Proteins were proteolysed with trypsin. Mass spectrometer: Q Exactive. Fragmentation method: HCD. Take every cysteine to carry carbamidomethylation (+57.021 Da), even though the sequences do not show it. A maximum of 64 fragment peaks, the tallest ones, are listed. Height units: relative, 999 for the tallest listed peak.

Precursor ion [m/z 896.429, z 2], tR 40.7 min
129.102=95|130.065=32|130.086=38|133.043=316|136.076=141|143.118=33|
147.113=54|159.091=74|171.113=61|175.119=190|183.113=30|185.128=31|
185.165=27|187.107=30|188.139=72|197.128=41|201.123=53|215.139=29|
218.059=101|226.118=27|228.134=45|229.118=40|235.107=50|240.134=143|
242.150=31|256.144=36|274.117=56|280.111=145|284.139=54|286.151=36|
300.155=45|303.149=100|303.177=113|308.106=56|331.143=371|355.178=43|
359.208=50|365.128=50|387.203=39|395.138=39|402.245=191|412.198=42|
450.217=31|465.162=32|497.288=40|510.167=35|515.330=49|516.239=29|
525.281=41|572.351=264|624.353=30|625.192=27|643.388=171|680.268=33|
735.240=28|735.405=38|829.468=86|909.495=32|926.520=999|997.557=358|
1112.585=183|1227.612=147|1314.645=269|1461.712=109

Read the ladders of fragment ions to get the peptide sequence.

The precursor sits at m/z 896.429 with charge 2+, so the neutral mass is 1790.843 Da.

y series (read from the C-terminus; start 19.018, water plus a proton):
y1 175.119: +156.101 = R
y2 303.177: +128.058 = Q
y3 402.245: +99.068 = V
y4 515.330: +113.085 = L/I
y5 572.351: +57.021 = G
y6 643.388: +71.037 = A
y7 829.468: +186.080 = W
y8 926.520: +97.052 = P
y9 997.557: +71.037 = A
y10 1112.585: +115.028 = D
y11 1227.612: +115.027 = D
y12 1314.645: +87.033 = S
y13 1461.712: +147.067 = F
Going from the last y ion to the whole peptide (MH+): 330.14 = residues left unassigned

For the b series, read from the N-terminus and start from a proton (1.007):
b2 171.113: +170.106 = tentatively A + V, or G + L/I, order unknown
b3 331.143: +160.030 = C(+57.02)
b ion 680.268: +349.125 = tentatively W + Y, order unknown

So far the sequence reads [170.106 Da]CFSDDAPWAGLVQR, with masses in place of the unread parts. L = Leu or Ile.

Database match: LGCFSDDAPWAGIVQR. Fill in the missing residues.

Gap 170.106 -> LG (170.106)
Whole peptide: calculated 1790.841 Da, measured 1790.843.

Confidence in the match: almost certain
Annotated peaks:
ion	m/z
y1 +R	175.12
y2 +Q	303.18
y3 +V	402.25
y4 +I	515.33
y5 +G	572.35
y6 +A	643.39
y7 +W	829.47
y8 +P	926.52
y9 +A	997.56
y10 +D	1112.59
y11 +D	1227.61
y12 +S	1314.65
y13 +F	1461.71
b2 +LG	171.11
b3 +C	331.14
b6 +FSD	680.27
y2-17	286.15
y8-17	909.50
a2	143.12
a3	303.15
int GC	218.06
int VQ	228.13
int FS	235.11
int AGI	242.15
int PW-28	256.14
int CF-28	280.11
int PW	284.14
int CF	308.11
int APW	355.18
int GCF	365.13
int CFS	395.14
int PWAG	412.20
int FSDD	465.16
int CFSD	510.17
int PWAGI	525.28
int PWAGIV	624.35
C(cam) immonium	133.04
W immonium	159.09